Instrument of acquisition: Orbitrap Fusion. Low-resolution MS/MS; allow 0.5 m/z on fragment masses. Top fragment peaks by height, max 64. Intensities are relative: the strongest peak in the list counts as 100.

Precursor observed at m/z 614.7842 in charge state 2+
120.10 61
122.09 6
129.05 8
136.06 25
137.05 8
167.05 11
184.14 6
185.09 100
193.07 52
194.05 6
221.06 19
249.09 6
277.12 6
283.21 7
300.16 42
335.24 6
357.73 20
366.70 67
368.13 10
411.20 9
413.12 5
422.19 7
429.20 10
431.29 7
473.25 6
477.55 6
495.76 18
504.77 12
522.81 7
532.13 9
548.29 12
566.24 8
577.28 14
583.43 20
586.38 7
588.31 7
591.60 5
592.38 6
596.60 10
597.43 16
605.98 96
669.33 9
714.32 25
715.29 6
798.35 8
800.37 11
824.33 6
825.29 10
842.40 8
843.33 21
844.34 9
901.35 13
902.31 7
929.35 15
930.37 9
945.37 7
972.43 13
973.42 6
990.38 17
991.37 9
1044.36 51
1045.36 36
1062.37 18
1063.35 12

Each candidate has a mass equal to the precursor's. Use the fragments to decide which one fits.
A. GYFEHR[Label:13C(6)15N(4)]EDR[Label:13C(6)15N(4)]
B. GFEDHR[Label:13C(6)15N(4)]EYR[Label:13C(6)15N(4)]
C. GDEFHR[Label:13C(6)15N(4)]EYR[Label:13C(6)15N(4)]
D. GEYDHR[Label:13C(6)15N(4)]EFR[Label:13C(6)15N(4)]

GYFEHR[Label:13C(6)15N(4)]EDR[Label:13C(6)15N(4)], labeled A.

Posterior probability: 99%
Annotated peaks: immonium F = 120.10; immonium Y = 136.06; y1-H2O = 167.05; y1 = 185.09; a2 = 193.07; b2 = 221.06; y2-NH3 = 283.21; y2 = 300.16; y5-H2O^2 = 357.73; y5^2 = 366.70; b3 = 368.13; y3-H2O = 411.20; y6-H2O^2 = 422.19; y3 = 429.20; y6^2 = 431.29; y7-H2O^2 = 495.76; y7^2 = 504.77; y4-H2O or y8-H2O^2 = 577.28; y8^2 = 586.38; p-H2O^2 = 605.98; y5-H2O = 714.32; b6 = 800.37; y6-H2O = 843.33; a7 = 901.35; b7 = 929.35; b7 M+1 = 930.37; y7-H2O = 990.38; y7-H2O M+1 = 991.37; b8 = 1044.36; b8 M+1 = 1045.36